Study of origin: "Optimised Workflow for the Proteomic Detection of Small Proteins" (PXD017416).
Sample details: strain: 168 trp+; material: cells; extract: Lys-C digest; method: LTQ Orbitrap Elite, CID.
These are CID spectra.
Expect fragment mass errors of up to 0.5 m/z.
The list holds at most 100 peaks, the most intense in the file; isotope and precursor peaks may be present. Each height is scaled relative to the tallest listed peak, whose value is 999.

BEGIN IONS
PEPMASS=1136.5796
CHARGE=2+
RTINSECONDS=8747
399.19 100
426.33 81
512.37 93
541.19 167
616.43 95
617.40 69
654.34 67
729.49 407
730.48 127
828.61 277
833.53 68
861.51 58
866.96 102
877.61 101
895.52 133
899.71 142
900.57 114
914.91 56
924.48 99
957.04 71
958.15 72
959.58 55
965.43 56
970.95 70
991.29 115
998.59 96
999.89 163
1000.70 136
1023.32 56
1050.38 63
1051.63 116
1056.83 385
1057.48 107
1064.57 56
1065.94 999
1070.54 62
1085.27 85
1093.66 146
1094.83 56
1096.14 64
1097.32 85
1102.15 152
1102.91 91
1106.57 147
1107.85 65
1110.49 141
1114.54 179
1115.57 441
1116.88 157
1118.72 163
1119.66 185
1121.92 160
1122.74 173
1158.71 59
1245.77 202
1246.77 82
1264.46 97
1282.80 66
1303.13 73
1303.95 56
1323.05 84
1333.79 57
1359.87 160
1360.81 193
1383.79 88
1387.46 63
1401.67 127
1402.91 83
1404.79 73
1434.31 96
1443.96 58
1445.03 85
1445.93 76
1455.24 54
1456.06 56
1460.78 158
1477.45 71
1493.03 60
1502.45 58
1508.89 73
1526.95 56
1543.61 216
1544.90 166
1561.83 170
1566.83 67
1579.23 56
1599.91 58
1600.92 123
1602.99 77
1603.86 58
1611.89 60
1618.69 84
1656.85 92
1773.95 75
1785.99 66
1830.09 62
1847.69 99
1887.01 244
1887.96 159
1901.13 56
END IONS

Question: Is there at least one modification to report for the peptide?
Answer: Affirmative: carbamylation on the N-terminus and carbamidomethylation on C12.

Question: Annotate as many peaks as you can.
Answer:
616.43: y6
729.49: y7
828.61: y8
899.71: y9
998.59: y10
1158.71: y11
1245.77: y12
1359.87: y13
1460.78: y14
1561.83: y15
1618.69: y16
1065.94: y21++
426.33: b4
541.19: b5
654.34: b6
1114.54: b11
1656.85: b16
1785.99: b17
1544.90: y15-NH3
1600.92: y16-H2O
1056.83: y21-H2O++
895.52: b9-H2O
1526.95: b15-NH3
730.48: y7 13C
1246.77: y12 13C

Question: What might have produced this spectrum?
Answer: (+43.01)-VIGIDLGTTNSC(+57.02)VAVLEGGEPK
Match probability: 90%
Competing matches: nothing close

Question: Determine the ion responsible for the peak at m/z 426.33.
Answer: The peak at m/z 426.33 comes from b4, that is, the first 4 residues (VIGI), charge 1+.

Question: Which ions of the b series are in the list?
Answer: b4, b5, b6, b11, b16 and b17.

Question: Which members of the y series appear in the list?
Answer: y6, y7, y8, y9, y10, y11, y12, y13, y14, y15, y16 and y21.